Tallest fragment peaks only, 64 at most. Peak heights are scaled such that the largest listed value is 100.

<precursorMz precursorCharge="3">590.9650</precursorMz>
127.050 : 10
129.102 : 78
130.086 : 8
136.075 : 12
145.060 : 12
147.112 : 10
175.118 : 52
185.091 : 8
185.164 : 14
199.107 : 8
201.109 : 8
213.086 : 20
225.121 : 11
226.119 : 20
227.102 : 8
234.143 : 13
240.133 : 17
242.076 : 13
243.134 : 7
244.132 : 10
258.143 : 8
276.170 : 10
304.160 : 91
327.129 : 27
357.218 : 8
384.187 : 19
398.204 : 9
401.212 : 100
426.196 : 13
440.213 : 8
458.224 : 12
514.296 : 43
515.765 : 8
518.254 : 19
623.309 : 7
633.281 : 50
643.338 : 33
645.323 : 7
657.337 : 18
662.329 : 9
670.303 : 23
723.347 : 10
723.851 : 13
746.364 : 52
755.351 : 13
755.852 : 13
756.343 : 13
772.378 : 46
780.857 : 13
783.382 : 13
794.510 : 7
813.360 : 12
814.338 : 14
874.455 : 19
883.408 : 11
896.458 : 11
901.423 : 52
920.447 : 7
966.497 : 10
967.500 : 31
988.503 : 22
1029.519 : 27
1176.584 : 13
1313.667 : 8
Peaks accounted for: 175.118 y1, 304.160 y2, 518.254 y4, 633.281 y5, 746.364 y6, 874.455 y7, 988.503 y8, 1313.667 y11, 657.337 y11²⁺, 258.143 b2, 458.224 b4, 670.303 b6, 783.382 b7, 240.133 b2-H2O, 185.091 b3-H2O²⁺, 440.213 b4-H2O
Best match: KEEAPDINKLDVDER (0.99)
Mods: none
Formula: C74H123N21O29
Calculated mass: 1769.8796 Da
Precursor error: -3.6 ppm
Source protein: peptidylprolyl isomerase (MEDL_14787, A0A8S3QSY8)
Protein positions: 349-363
Protein's organism: Mytilus edulis
Neutral mass: 1769.873 Da

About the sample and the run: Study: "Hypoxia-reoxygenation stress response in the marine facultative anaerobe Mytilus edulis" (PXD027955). The sample under study is from Mytilus edulis. Digestion enzyme: trypsin. Instrument for these spectra: Q Exactive.